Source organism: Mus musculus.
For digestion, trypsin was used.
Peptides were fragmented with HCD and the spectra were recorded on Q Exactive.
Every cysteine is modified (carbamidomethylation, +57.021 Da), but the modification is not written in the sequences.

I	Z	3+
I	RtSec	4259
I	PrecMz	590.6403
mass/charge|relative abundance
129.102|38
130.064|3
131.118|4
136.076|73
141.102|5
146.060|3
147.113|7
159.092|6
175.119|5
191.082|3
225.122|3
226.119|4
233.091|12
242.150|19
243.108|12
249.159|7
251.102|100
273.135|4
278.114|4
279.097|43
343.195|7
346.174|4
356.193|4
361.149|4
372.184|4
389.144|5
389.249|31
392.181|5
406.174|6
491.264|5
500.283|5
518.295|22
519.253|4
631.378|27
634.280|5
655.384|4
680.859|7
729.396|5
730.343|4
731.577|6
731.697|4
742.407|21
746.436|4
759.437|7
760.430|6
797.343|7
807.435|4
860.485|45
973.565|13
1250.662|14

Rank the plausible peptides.
DYIQNYLTQLEK(+114.04)K (confidence 99%)

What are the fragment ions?
  147.113 y1
  389.249 y2
  518.295 y3
  631.378 y4
  759.437 y5
  860.485 y6
  973.565 y7
  1250.662 y9
  279.097 b2
  392.181 b3
  634.280 b5
  797.343 b6
  129.102 y1-H2O
  500.283 y3-H2O
  742.407 y5-NH3
  680.859 y10-H2O++
  251.102 a2
  242.150 internal IQ
  243.108 internal QN
  278.114 internal NY
  343.195 internal LTQ
  356.193 internal IQN
  372.184 internal EK(+114.04)
  406.174 internal QNY
  519.253 internal YIQN
  136.076 immonium Y

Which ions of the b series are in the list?
b2, b3, b5 and b6.